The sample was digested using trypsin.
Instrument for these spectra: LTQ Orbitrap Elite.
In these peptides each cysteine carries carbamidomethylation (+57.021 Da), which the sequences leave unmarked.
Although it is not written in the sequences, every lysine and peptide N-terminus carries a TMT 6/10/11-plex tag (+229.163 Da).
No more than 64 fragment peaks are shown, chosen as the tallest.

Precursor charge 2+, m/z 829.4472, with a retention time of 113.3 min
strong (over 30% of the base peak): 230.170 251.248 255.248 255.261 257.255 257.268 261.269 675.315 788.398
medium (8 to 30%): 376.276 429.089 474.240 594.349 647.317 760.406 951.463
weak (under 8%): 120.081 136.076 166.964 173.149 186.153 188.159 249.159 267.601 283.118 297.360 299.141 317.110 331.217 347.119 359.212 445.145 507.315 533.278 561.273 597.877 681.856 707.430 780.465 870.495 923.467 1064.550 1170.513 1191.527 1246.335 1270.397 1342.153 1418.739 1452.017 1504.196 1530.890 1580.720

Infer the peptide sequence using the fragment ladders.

The neutral mass of the precursor (m/z 829.4472, 2+) is 1656.880 Da.

y ions read from the C-terminal end; the starting point is water plus a proton (19.018):
y1 376.276: +357.258 = K(+229.16)
y2 507.315: +131.039 = M
y3 594.349: +87.034 = S
y4 707.430: +113.081 = L/I
y5 870.495: +163.065 = Y
What is left from the last y ion to MH+: 787.39 = a stretch of undetermined residues

Here is the b series, read from the N-terminus and starting from a proton (1.007):
b1 359.212: +358.205 = E with the terminal +229.16
b2 474.240: +115.028 = D
b3 561.273: +87.033 = S
b4 675.315: +114.042 = N
b5 788.398: +113.083 = L/I
b6 951.463: +163.065 = Y
b7 1064.550: +113.087 = L/I
Beyond the last b ion, up to the whole peptide (MH+, less water): 575.33 = a stretch of undetermined residues

The assignment is EDSNLYISMK, and calculation gives its mass as 1656.880 Da. Note that the steps do not separate L from I.

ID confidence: 99%
Ion assignments: imm Y (136.076) | tag ion (230.170) | DSN internal (317.110) | a1 (331.217) | b1 (359.212) | y1 (376.276) | b2 (474.240) | y2 (507.315) | a3 (533.278) | b3 (561.273) | y3 (594.349) | a4 (647.317) | b4 (675.315) | y4 (707.430) | a5 (760.406) | b5 (788.398) | y5 (870.495) | a6 (923.467) | b6 (951.463) | b7 (1064.550)